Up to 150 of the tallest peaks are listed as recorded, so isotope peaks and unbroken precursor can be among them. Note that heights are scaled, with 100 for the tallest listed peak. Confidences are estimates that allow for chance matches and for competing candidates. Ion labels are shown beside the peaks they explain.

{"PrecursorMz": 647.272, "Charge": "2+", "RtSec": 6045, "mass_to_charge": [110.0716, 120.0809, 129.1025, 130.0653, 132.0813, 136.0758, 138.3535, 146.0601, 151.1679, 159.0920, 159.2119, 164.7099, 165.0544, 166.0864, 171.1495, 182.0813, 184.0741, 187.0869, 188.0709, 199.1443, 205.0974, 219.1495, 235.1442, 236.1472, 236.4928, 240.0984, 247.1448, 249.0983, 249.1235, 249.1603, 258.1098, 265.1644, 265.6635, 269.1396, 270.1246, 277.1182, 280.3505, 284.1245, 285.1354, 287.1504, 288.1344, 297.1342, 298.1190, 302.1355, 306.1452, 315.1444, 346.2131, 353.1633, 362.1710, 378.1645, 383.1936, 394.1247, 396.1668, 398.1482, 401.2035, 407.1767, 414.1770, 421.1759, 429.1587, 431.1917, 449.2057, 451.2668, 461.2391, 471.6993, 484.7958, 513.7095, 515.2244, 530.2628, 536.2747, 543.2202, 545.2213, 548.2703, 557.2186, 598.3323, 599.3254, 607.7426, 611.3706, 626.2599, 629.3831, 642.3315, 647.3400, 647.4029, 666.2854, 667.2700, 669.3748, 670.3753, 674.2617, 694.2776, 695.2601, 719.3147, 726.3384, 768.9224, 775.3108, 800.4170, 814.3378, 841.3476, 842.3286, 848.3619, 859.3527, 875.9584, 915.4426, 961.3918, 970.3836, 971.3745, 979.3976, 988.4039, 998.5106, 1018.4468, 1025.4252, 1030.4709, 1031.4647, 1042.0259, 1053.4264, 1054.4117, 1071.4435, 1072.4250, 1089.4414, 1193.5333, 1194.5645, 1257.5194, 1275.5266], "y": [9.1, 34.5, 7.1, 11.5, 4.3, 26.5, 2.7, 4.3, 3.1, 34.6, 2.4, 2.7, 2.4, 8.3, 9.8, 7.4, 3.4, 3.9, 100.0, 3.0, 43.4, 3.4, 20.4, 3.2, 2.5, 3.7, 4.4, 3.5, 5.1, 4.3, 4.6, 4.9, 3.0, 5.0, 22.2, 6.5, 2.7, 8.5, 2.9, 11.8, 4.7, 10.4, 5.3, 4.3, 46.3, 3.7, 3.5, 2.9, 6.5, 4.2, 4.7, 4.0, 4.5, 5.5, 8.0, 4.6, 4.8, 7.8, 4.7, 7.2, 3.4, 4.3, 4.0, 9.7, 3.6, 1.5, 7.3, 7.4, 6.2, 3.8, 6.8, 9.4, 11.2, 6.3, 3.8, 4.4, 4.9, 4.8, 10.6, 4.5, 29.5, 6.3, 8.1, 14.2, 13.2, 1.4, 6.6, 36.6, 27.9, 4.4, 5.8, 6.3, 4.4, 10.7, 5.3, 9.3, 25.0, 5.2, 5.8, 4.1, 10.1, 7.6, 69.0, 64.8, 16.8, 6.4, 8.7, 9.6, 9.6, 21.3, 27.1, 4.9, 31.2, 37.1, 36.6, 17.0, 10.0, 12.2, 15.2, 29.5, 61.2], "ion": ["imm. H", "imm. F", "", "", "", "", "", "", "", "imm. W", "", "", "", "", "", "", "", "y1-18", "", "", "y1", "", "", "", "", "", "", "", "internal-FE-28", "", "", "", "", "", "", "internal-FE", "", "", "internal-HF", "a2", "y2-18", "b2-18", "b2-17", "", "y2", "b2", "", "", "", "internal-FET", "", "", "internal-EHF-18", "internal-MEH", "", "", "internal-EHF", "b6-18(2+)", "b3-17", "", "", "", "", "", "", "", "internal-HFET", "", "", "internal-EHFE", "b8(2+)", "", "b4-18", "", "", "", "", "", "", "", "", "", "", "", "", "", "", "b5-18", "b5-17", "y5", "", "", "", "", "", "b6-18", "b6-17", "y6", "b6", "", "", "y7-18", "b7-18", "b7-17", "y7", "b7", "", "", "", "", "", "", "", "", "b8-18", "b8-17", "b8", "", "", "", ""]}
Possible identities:
* QWMEHFETW, 99%
Mods: none | Formula: C61H76N14O16S | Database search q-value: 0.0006 | Species: Homo sapiens | Observed mass: 1292.529 Da | Residues the ladder does not order: Q1-W2, H5-F6

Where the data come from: organism=Homo sapiens. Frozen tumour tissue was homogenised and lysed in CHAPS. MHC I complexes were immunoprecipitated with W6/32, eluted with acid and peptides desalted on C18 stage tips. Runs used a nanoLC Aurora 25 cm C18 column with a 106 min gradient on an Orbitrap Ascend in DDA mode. The peptides went into the measurement without being digested by a protease. Instrument for these spectra: Orbitrap Ascend.